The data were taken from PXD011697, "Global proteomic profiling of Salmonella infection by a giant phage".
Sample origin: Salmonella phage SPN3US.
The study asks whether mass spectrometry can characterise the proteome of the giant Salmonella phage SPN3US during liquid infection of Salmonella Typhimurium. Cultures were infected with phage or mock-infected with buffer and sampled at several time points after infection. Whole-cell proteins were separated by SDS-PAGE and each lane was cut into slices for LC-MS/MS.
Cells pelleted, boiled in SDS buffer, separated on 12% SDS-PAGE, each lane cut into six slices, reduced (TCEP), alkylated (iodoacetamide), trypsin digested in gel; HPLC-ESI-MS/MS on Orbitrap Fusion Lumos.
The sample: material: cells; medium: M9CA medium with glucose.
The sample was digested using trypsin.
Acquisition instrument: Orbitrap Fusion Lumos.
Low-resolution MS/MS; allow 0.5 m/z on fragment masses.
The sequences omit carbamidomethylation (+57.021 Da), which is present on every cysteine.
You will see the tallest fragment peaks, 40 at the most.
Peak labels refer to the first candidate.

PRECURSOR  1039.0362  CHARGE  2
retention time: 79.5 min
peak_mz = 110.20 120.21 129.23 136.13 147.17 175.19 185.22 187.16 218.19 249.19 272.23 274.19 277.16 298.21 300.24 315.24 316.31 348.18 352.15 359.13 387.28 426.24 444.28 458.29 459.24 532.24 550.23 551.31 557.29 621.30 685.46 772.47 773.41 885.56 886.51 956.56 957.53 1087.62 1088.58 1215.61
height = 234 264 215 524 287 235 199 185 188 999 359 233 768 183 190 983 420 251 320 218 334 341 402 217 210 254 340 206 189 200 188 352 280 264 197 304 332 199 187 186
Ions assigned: y1 +K at 147.17 | y2 +A at 218.19 | y3 +P at 315.24 | y4 +E at 444.28 | y5 +I at 557.29 | y6 +Q at 685.46 | y7 +S at 772.47 | y8 +L at 885.56 | y9 +A at 956.56 | y10 +M at 1087.62 | y11 +Q at 1215.61 | y18++ at 957.53 | b2 +YI at 277.16 | b3 +A at 348.18 | b5 +SD at 550.23 | y1-H2O at 129.23 | y3-NH3 at 298.21 | y4-H2O at 426.24 | b5-H2O at 532.24 | a2 at 249.19
Assignment: YIASDIAQQMALSQIEPAK, probability 0.99
Modified residues: none; Calculated monoisotopic mass: 2076.0561 Da; Cleavages seen: 15 of 18; Precursor neutral mass: 2076.058 Da